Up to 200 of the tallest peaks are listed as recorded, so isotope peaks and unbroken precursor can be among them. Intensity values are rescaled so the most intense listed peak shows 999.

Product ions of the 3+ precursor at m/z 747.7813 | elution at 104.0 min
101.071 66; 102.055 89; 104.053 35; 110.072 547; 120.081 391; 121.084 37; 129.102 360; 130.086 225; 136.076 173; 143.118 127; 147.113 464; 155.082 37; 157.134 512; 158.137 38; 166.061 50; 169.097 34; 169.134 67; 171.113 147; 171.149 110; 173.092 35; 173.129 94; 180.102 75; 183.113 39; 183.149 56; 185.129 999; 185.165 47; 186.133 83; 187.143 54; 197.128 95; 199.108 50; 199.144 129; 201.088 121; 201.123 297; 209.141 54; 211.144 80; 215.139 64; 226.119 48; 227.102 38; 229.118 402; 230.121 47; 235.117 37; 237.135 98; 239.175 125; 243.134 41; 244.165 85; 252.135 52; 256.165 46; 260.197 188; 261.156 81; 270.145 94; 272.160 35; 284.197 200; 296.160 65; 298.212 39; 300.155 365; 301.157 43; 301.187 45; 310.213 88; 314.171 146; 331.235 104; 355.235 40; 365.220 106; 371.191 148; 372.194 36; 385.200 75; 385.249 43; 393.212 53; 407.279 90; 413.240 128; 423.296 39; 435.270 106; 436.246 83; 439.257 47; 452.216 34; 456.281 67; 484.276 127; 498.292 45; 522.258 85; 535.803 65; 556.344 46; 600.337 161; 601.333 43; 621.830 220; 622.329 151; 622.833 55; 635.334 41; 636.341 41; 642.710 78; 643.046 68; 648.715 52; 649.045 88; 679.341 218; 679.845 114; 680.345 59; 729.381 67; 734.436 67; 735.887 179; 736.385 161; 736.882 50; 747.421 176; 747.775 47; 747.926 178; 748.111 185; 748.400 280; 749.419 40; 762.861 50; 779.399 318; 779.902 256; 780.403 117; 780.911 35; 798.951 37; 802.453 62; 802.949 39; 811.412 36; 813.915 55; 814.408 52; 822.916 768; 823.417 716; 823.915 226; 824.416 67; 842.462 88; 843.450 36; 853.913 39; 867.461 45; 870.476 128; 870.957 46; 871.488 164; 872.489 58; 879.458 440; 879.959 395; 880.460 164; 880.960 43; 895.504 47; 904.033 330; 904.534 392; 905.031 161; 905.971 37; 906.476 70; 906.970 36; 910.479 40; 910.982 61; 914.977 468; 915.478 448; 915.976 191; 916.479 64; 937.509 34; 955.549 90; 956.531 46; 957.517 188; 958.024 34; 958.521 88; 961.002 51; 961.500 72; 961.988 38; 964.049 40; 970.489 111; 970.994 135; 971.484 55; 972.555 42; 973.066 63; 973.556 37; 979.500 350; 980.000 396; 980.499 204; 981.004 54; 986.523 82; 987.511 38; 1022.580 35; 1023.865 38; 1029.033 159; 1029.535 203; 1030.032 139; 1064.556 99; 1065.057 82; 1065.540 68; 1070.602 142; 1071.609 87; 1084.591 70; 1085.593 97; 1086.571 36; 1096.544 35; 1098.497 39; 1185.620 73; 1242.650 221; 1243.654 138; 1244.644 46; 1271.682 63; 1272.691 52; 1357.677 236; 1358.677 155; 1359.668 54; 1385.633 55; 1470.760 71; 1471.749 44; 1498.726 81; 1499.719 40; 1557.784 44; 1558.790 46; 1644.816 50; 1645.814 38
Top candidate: VVVHPLVLLSVVDHFNRIGK (90%)
Chemical formula: C105H173N29O25; Backbone bonds with an ion: 11 of 19; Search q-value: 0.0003; Observed mass: 2240.322 Da
Peak annotations: 147.113 -> y1, 734.436 -> y6, 871.488 -> y7, 436.246 -> y7++, 986.523 -> y8, 1085.593 -> y9, 1271.682 -> y11, 749.419 -> y13++, 798.951 -> y14++, 904.033 -> y16++, 972.555 -> y17++, 648.715 -> y17+++, 199.144 -> b2, 298.212 -> b3, 435.270 -> b4, 129.102 -> y1-H2O, 130.086 -> y1-NH3, 895.504 -> y16-NH3++, 964.049 -> y17-NH3++, 171.149 -> a2, 407.279 -> a4, 747.775 -> precursor+++, 110.072 -> imm. H, 120.081 -> imm. F, 121.084 -> imm. F isotope, 649.045 -> y17+++ isotope, 872.489 -> y7 isotope, 904.534 -> y16++ isotope, 905.031 -> y16++ 2nd isotope, 1272.691 -> y11 isotope
Likely also present: LAVEALSSLDGDLSGRYYALK, charge 3, m/z 747.73; its peaks: 185.129 -> b2, 260.197 -> y2, 284.197 -> b3, 331.235 -> y3, 413.240 -> b4, 484.276 -> b5, 957.517 -> y8, 1070.602 -> y9, 1185.620 -> y10, 1242.650 -> y11, 1357.677 -> y12, 1470.760 -> y13, 1557.784 -> y14, 1644.816 -> y15

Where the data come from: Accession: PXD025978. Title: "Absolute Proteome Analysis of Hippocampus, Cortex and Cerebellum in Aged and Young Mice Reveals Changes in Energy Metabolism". Source organism: Mus musculus. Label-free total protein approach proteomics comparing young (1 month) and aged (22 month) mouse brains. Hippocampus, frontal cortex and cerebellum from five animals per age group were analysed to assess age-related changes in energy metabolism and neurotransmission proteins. Recorded for this sample: strain: C57BL/10J; extract: SDS lysate, MED FASP LysC and trypsin digest. Enzyme used for proteolysis: trypsin. MS instrument: Q Exactive HF | fragmentation: HCD.